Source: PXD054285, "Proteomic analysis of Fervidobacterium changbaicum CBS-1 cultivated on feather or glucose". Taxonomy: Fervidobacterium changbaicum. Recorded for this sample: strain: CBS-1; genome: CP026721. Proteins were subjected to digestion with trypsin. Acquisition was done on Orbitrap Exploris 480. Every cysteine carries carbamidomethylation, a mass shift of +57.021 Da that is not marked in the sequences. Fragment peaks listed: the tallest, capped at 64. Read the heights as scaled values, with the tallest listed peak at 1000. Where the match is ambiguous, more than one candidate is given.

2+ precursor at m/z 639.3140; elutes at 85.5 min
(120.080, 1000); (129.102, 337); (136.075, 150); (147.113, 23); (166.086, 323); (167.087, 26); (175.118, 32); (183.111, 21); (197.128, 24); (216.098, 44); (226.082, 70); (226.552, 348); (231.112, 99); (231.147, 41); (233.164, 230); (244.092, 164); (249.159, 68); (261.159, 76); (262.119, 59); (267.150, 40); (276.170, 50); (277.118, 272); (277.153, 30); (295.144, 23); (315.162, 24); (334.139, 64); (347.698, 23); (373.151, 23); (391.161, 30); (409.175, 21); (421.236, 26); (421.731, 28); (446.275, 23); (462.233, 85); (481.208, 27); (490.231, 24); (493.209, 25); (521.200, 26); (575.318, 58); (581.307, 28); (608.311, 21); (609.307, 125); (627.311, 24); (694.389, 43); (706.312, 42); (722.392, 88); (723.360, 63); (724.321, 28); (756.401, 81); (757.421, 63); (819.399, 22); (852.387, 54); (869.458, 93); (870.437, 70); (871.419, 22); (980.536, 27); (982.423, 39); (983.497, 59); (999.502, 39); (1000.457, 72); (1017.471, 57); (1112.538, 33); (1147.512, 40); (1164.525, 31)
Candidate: IFKGEFFNEF
ID confidence: 99%
Elemental formula: C64H84N12O16 | Monoisotopic mass: 1276.6128 Da | Explained intensity: 59% | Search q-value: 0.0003 | Source protein: Probable glycine dehydrogenase (decarboxylating) subunit 1 (gcvPA, A0ABX5QQR5) | Residues: 373-382 | Organism: Fervidobacterium changbaicum | Precursor neutral mass: 1276.613 Da | Specificity: one end was not made by the enzyme | Order not shown by the fragments: K3-G4
Matched peaks: F immonium = 120.080, y1 = 166.086, y1+i = 167.087, NE-CO internal = 216.098, NE-H2O internal = 226.082, a2 = 233.164, NE internal = 244.092, b2 = 261.159, FN internal = 262.119, FF-CO internal = 267.150, FK internal = 276.170, y2-H2O = 277.118, FF internal = 295.144, GEF internal = 334.139, y3-H2O = 391.161, y3 = 409.175, b4 = 446.275, FKGE internal = 462.233, GEFF internal = 481.208, b5 = 575.318, a6 = 694.389, b6 = 722.392, b7 = 869.458, b8 = 983.497, y8 = 1017.471, b9 = 1112.538, y9-NH3 = 1147.512, y9 = 1164.525